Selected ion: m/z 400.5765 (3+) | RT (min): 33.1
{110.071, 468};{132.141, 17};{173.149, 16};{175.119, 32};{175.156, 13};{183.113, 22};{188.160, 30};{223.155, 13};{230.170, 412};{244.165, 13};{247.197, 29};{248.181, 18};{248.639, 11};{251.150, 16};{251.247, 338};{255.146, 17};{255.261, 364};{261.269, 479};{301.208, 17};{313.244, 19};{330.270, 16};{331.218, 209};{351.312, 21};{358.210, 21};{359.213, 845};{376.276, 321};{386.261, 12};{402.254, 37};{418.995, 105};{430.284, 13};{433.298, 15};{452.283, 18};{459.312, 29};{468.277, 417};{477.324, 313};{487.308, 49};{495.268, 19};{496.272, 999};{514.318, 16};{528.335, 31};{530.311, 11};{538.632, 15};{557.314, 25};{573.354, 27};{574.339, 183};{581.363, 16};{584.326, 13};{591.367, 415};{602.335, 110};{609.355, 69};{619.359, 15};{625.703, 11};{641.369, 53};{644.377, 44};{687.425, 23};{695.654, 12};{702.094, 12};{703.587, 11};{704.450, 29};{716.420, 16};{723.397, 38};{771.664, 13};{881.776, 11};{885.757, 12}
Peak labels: 110.071 imm(H), 223.155 int(HL-CO), 230.170 cleaved tag, 248.639 b(2) 2+, 251.150 int(HL), 331.218 a(1), 359.213 b(1), 376.276 y(1), 433.298 y(2), 468.277 a(2), 487.308 y(3)-NH3, 496.272 b(2), 573.354 y(4)-H2O, 574.339 y(4)-NH3, 581.363 a(3), 591.367 y(4), 609.355 b(3), 687.425 y(5)-NH3, 704.450 y(5)
Potential peptides:
1. [TMT6plex]-EHLSAGK[TMT6plex] 0.90
Mods: a TMT 6/10/11-plex tag on the N-terminus and a TMT 6/10/11-plex tag on K7; Chemical formula: C47[13C]8H92N12[15N]2O15; Calculated mass: 1198.7076 Da; Mass error: +0.1 ppm; Backbone bonds with an ion: 5 of 6; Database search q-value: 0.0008; Protein match: Rho GTPase-activating protein 18/28/40 (MGAL_10B080308, A0A8B6BDD0); Organism: Mytilus galloprovincialis; Neutral mass: 1198.708 Da; Residues the ladder does not order: S4-A5

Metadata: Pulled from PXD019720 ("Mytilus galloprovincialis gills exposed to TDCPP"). The sample was prepared from Mytilus galloprovincialis. The sample: run type: fraction series; material: gills; mixed conditions: control, solvent control (acetone) and TDCPP 10 µg/L at 7 and 28 days; extract: high pH reversed-phase peptide fraction; fraction: fraction 4. The digest was prepared with trypsin. For these measurements the instrument was LTQ Orbitrap Elite.